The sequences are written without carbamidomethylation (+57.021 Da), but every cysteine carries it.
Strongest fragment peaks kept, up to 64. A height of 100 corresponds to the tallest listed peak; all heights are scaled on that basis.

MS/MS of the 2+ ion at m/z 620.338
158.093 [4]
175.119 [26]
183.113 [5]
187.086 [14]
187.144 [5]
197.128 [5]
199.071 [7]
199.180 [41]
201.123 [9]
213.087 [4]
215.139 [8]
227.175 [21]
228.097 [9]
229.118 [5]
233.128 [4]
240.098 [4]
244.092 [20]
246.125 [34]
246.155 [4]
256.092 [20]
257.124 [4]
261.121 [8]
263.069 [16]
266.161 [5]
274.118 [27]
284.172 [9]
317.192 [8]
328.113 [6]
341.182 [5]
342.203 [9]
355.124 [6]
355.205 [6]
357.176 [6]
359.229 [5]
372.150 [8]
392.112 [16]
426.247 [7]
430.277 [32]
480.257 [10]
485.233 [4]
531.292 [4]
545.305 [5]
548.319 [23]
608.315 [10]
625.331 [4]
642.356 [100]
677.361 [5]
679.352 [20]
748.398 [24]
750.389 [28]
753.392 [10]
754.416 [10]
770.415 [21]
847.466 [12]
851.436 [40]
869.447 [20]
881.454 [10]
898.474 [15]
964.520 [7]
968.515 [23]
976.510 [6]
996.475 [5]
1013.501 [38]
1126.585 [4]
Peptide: LLDQQPDLAAR, high, 99%
Formula: C53H90N16O18
Monoisotopic mass: 1238.6619 Da
Intensity explained: 48%
Backbone bonds with an ion: 10 of 10
Protein: PD-(D/E)XK endonuclease-like domain-containing protein (SPO3872, Q5LLQ0)
Measured neutral mass: 1238.661 Da
Order not fixed by the main ion series: none
Peak labels: 158.09 y1-NH3, 175.12 y1, 199.18 a2, 201.12 internal LD-CO, 213.09 internal PD, 227.18 b2, 229.12 internal LD, 244.09 internal DQ, 246.16 y2, 257.12 internal QQ, 317.19 y3, 342.20 b3, 357.18 internal LDQ, 372.15 internal DQQ, 430.28 y4, 485.23 internal LDQQ, 545.31 y5, 625.33 y6-NH3, 642.36 y6, 677.36 b6-H2O, 753.39 y7-NH3, 770.42 y7, 881.45 y8-NH3, 898.47 y8, 976.51 b9-H2O, 996.48 y9-NH3, 1013.50 y9, 1126.59 y10
Likely also present: DGTLTAAQGTFR (2+, m/z 619.31): 480.26 y4, 608.32 y5, 679.35 y6, 750.39 y7, 851.44 y8, 964.52 y9

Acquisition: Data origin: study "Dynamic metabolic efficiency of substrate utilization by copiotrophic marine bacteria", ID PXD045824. The study's record names Alteromonas macleodii and Ruegeria pomeroyi DSS-3. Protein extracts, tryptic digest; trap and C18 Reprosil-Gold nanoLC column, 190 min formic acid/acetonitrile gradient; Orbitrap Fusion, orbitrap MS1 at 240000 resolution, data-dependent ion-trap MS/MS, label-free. The proteins had been digested by trypsin. The spectra were recorded on Orbitrap Fusion.